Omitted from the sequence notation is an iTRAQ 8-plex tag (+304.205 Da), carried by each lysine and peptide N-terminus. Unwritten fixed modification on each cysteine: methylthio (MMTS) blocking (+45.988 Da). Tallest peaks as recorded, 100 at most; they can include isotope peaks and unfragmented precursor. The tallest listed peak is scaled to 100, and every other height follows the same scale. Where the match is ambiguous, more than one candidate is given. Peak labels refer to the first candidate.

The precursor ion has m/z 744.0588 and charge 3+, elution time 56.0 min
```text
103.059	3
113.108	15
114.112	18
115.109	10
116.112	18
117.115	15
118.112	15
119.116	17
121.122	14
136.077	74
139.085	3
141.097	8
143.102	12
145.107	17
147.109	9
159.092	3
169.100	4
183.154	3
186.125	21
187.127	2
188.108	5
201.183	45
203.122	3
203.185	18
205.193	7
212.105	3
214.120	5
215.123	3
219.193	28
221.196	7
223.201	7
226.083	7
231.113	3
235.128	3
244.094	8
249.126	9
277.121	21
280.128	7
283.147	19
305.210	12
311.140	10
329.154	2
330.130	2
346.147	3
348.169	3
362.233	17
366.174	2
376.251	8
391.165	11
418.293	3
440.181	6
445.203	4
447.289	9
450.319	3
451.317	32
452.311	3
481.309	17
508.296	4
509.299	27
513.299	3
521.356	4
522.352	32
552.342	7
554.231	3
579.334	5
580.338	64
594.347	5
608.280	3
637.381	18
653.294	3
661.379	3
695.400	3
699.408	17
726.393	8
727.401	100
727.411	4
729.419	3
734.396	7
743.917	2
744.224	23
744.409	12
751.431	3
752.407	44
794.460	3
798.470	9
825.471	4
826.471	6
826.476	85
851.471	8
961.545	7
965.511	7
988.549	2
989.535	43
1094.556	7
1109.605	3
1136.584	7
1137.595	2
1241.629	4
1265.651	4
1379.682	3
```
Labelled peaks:
b5 826.48
immonium Y 136.08
b3 580.34
y4 752.41
b6 989.54
y2 522.35
y1 451.32
b2 509.30
y3 637.38
reporter ion 116.11
reporter ion 114.11
reporter ion 119.12
b1 362.23
a2 481.31
a4 699.41
reporter ion 117.12
reporter ion 113.11
reporter ion 118.11
reporter ion 121.12
tag ion 305.21
YF internal 311.14
reporter ion 115.11
EN internal 244.09
y5 851.47
a3 552.34
a6 961.55
y6 965.51
EN-H2O internal 226.08
y7 1094.56
y4-H2O 734.40
YFE internal 440.18
y8 1241.63
b4 727.41
b8 1265.65
b9 1379.68
VDD internal 330.13
Peptide matches:
  GFAFVYFENVDDAK | near certain
Monoisotopic mass: 2229.1567 Da
Mass error: -1.0 ppm
Cleavages seen: 13 of 13
Organism: Homo sapiens
Measured neutral mass: 2229.155 Da

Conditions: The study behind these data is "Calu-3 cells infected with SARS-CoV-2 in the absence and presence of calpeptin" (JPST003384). Sample origin: Homo sapiens. The sample: strain: Calu-3; material: cells. The proteins underwent trypsin digestion. Instrument for these spectra: TripleTOF 5600.